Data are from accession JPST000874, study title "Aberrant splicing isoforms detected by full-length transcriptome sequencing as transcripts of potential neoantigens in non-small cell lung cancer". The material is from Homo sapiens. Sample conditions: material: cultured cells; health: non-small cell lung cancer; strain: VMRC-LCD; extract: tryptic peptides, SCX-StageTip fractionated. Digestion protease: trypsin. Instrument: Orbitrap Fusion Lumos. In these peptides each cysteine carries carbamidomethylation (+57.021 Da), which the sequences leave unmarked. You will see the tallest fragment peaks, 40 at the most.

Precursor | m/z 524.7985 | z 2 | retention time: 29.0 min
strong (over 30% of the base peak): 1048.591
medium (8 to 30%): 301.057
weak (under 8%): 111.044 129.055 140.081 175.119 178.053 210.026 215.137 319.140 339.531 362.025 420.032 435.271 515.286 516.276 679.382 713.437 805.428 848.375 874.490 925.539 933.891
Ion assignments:
y(1)	175.119
precursor-NH3(2+)	516.276
y(6)	679.382
b(8)	874.490
precursor	1048.591
Potential peptides:
* QQLAAFSKR: very likely
Modified residues: none
Formula: C46H77N15O13
Calculated mass: 1047.5825 Da
Precursor error: -0.1 ppm
Intensity explained: 67%
Cleavages seen: 2 of 8
Protein match: Talin-2 (TLN2, Q9Y4G6)
Position in protein: 2268-2276
Precursor neutral mass: 1047.582 Da
Order not fixed by the main ion series: Q1-L3, A4-K8